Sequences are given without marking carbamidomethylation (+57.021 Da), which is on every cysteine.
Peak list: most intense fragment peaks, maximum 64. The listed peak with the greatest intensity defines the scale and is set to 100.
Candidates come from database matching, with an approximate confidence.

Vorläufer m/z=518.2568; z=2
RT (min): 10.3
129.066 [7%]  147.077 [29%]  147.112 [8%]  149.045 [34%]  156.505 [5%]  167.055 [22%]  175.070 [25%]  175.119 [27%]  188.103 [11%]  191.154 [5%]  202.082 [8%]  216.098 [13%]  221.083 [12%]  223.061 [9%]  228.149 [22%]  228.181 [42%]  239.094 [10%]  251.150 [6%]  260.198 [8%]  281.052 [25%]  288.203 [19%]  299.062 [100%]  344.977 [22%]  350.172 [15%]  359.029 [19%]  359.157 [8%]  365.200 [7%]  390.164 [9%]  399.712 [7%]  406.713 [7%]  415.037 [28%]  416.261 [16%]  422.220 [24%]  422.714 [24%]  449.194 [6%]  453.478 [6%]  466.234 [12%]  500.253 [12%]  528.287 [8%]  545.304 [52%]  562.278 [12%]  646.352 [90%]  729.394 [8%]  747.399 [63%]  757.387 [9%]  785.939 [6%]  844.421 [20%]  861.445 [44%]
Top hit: SSNTTEQIR
Match confidence: confident, 99%
Mods: none; Formula: C40H70N14O18; Monoisotopic mass: 1034.4993 Da; Precursor mass error: -0.2 ppm; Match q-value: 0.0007; Protein's organism: Equus caballus; Stretches of unproven order: none
Peaks accounted for:
| m/z | ion |
|---|---|
| 147.077 | a2 |
| 175.070 | b2 |
| 175.119 | y1 |
| 188.103 | internal NT-CO |
| 202.082 | internal SN |
| 216.098 | internal NT |
| 288.203 | y2 |
| 359.157 | internal TEQ |
| 365.200 | y6-H2O 2+ |
| 390.164 | b4 |
| 416.261 | y3 |
| 422.220 | y7-H2O 2+ |
| 422.714 | y7-NH3 2+ |
| 545.304 | y4 |
| 646.352 | y5 |
| 729.394 | y6-H2O |
| 747.399 | y6 |
| 844.421 | y7-NH3 |
| 861.445 | y7 |

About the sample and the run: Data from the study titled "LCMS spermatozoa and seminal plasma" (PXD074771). The sample derives from Equus caballus. Paired proteomic comparison of seminal plasma and spermatozoa fractions obtained from the same ejaculates of adult stallions. The aim is to compare abundance-based functional specialization between the two semen compartments. Experimental condition: material: spermatozoa (semen pellet). Peptides were produced with trypsin as the protease. The instrument in this experiment was Q Exactive HF; ions were fragmented by HCD.